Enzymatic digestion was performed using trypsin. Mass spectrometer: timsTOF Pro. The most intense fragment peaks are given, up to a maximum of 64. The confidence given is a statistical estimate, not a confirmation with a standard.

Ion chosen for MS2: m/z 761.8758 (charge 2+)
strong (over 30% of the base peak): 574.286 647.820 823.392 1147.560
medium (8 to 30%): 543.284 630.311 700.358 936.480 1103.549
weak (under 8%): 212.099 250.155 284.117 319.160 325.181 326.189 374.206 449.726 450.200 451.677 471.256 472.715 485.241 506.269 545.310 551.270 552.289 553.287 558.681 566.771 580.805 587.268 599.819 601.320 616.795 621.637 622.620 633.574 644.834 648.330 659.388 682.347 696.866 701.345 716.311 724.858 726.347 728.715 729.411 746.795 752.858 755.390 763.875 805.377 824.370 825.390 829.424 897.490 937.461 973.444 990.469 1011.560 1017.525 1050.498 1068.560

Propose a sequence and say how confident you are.
LDFPNLPYLMDGK (confidence 0.99)

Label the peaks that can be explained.
internal PN = 212.10 | y3 = 319.16 | internal PNL = 325.18 | internal LPY = 374.21 | y4 = 450.20 | y10++ = 574.29 | b5 = 587.27 | y11++ = 647.82 | b6-H2O = 682.35 | b6 = 700.36 | y6 = 726.35 | prec-H2O++ = 752.86 | y7-H2O = 805.38 | y7 = 823.39 | y8 = 936.48 | y9 = 1050.50 | y10 = 1147.56

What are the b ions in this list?
b5 and b6.

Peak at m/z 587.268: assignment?
The ion observed at m/z 587.268 is b5. It represents the first 5 residues (LDFPN), charge 1+.

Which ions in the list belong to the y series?
y3, y4, y6, y7, y8, y9, y10 and y11.

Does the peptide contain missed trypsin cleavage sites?
No missed cleavages.